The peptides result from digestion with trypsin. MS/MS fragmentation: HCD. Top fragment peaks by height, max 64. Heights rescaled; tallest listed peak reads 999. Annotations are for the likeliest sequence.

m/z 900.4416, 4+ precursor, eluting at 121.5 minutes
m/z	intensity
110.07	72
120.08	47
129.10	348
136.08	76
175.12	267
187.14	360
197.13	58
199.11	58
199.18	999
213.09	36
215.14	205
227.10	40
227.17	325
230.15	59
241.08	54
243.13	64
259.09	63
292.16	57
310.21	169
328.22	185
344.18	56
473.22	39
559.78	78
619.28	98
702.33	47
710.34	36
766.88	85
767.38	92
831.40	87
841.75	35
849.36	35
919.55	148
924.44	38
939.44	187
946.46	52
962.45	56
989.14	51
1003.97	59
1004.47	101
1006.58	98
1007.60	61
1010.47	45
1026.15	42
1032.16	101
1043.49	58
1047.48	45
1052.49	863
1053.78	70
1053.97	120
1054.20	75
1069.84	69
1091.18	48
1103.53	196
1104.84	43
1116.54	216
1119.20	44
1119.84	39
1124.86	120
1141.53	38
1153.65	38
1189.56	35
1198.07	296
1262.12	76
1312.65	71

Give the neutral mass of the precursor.
3597.737 Da, from (m/z − 1.00728) × 4.

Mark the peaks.
175.12: y1 +R | 619.28: y4 +FC[+57.0215]H | 849.36: y6 +TE | 962.45: y7 +I | 559.78: y8(2+) +R | 710.34: y11(2+) +TAE | 766.88: y12(2+) +L | 831.40: y13(2+) +E | 939.44: y15(2+) +SE | 1003.97: y16(2+) +E | 1052.49: y17(2+) +P | 1116.54: y18(2+) +K | 1198.07: y19(2+) +Y | 1262.12: y20(2+) +K | 841.75: y20(3+) | 1312.65: y21(2+) +T | 924.44: y22(3+) +M[+15.9949] | 1010.47: y24(3+) +EE | 1091.18: y26(3+) +LE | 1124.86: y27(3+) +T | 227.17: b2 +LI | 328.22: b3 +T | 1043.49: y17-H2O(2+) | 1189.56: y19-NH3(2+) | 310.21: b3-H2O | 199.18: a2 | 187.14: int. IT-CO | 197.13: int. IT-H2O | 199.11: int. PE-CO | 215.14: int. IT | 227.10: int. PE | 230.15: int. TK | 241.08: int. EE-H2O | 243.13: int. LE | 259.09: int. EE | 292.16: int. KY | 344.18: int. TLE | 473.22: int. TLEE | 110.07: immonium H | 120.08: immonium F | 136.08: immonium Y | 767.38: y12(2+) 13C | 1004.47: y16(2+) 13C

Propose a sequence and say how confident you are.
LITLEEEM[+15.9949]TKYKPESEELTAERITEFC[+57.0215]HR (0.99)